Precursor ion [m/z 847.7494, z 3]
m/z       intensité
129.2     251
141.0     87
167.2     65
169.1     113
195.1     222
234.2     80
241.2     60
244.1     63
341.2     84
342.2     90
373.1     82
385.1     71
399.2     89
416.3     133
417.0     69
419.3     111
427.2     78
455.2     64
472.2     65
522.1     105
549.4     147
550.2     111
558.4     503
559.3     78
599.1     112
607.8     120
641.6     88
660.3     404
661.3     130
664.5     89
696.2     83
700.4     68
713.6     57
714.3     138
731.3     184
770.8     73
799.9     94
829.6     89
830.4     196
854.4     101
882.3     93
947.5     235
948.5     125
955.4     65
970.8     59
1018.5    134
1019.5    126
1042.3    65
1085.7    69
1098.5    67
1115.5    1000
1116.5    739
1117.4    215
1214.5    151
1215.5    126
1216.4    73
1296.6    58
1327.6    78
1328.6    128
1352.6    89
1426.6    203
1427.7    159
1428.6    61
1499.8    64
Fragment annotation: 1115.5 -> y11, 1116.5 -> y11 isotope, 558.4 -> y11^2, 660.3 -> y6, 947.5 -> y9, 1426.6 -> b14, 731.3 -> y7, 1427.7 -> b14 isotope, 1214.5 -> b12 or y12, 714.3 -> y7-NH3 or b14^2, 1018.5 -> y10, 661.3 -> y6 isotope, 948.5 -> y9 isotope, 607.8 -> y12^2 or b12^2, 854.4 -> b8, 664.5 -> y13^2 or b13^2, 373.1 -> b4, 234.2 -> y2, 1042.3 -> b10, 955.4 -> b9, 1499.8 -> y15, 244.1 -> b3
Shortlist:
* GDAEKPQQTSGDLVPASEAPSELSK (98%)
Mods: none
Formula: C106H173N29O43
Precursor mass error: +0.9 ppm
Intensity explained: 54%
Cleavages seen: 11 of 24
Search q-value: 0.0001
Measured neutral mass: 2540.226 Da
Residues the ladder does not order: G1-A3, K5-Q8, G11-V14, S17-E18, P20-L23, S24-K25

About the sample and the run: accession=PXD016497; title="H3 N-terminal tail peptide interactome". This one is from Xenopus laevis. Recorded for this sample: material: egg extract; extract: biotinylated H3.3 N-terminal tail peptide pull-down, streptavidin beads. Peptides were produced with trypsin as the protease. The fragmentation method was HCD, and the measurements were made on Orbitrap Fusion. The fragment scans are low resolution (about ±0.5 m/z).